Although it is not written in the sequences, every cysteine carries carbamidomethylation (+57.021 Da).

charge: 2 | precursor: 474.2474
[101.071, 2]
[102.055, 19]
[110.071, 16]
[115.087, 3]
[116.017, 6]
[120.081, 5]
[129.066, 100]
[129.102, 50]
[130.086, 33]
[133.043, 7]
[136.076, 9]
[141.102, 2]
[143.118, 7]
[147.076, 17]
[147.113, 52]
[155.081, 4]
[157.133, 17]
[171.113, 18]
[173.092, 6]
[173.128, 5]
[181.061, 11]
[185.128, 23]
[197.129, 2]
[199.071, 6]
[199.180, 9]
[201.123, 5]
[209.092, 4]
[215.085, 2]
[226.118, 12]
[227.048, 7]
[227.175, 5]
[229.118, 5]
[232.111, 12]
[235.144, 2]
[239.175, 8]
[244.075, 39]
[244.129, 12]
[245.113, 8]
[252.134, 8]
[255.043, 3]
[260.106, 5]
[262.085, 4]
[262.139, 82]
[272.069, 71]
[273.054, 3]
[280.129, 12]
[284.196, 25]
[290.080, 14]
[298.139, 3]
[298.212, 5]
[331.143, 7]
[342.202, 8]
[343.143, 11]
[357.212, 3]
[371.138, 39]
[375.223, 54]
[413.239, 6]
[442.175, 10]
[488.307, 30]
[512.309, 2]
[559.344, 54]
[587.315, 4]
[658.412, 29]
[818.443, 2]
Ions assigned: [(262.139, "y2"), (272.069, "b2-H2O"), (559.344, "y5"), (375.223, "y3"), (147.113, "y1"), (129.102, "y1-H2O"), (371.138, "b3-H2O"), (130.086, "y1-NH3"), (488.307, "y4"), (658.412, "y6"), (284.196, "int(VAL)"), (185.128, "int(AL)"), (102.055, "a1"), (171.113, "int(VA)"), (157.133, "int(AL-CO)"), (290.080, "b2"), (232.111, "int(CV-CO)"), (244.129, "y2-H2O"), (442.175, "b4-H2O"), (199.180, "int(LL-CO)"), (245.113, "y2-NH3"), (342.202, "int(LLD)"), (143.118, "int(VA-CO)"), (331.143, "int(CVA)"), (133.043, "imm(C(cam))"), (413.239, "int(ALLD)"), (298.212, "int(ALL)"), (227.175, "int(LL)"), (201.123, "int(LD-CO)"), (229.118, "int(LD)"), (260.106, "int(CV)"), (262.085, "a2"), (357.212, "y3-H2O"), (818.443, "y7")]
Suggested sequence: ECVALLDK
Certainty: very high
Competing matches: none found
Mods: only the fixed ones | Chemical formula: C40H70N10O14S | Calculated mass: 946.4794 Da | Precursor mass error: +0.9 ppm | Bond coverage: 7 of 7 | Organism: Mus musculus

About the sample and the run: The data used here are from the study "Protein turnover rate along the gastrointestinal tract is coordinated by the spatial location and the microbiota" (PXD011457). The origin of the sample is Mus musculus. The proteins were cleaved with trypsin. Fragment ions were generated by HCD.